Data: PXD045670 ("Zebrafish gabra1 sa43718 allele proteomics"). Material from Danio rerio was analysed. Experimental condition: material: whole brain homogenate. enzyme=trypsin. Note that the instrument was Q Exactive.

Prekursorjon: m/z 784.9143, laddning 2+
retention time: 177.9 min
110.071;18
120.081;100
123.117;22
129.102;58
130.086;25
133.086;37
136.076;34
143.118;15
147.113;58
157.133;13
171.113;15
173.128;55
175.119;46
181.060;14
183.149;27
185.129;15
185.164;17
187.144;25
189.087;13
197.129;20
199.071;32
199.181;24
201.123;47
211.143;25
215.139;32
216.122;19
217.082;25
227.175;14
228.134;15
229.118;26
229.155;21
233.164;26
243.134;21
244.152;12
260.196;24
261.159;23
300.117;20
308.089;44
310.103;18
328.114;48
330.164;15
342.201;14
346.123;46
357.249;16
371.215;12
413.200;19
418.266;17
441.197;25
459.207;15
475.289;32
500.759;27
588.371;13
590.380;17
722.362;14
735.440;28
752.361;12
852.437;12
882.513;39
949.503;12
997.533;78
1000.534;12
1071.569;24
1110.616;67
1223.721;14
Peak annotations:
147.113 y1
260.196 y2
418.266 y4
475.289 y5
588.371 y6
735.440 y7
882.513 y8
997.533 y9
1110.616 y10
1223.721 y11
217.082 b2
346.123 b3
459.207 b4
129.102 y1-H2O
130.086 y1-NH3
199.071 b2-H2O
328.114 b3-H2O
441.197 b4-H2O
189.087 a2
143.118 int LG-CO
157.133 int AL-CO
171.113 int LG
185.129 int AL
199.181 int II-CO
201.123 int ID-CO
215.139 int EI-CO
227.175 int II
229.118 int ID
233.164 int FL-CO
243.134 int EI
261.159 int FL
330.164 int SEI
342.201 int IID
120.081 imm F
Potential peptides:
1) ESEIIDFFLGSALK [99%]
PTMs: none
Calculated monoisotopic mass: 1567.8134 Da
Precursor mass error: +0.4 ppm
Share of listed intensity explained: 61%
Bond coverage: 11 of 13
Taxon: Danio rerio
Order not fixed by the main ion series: E1-S2, S11-A12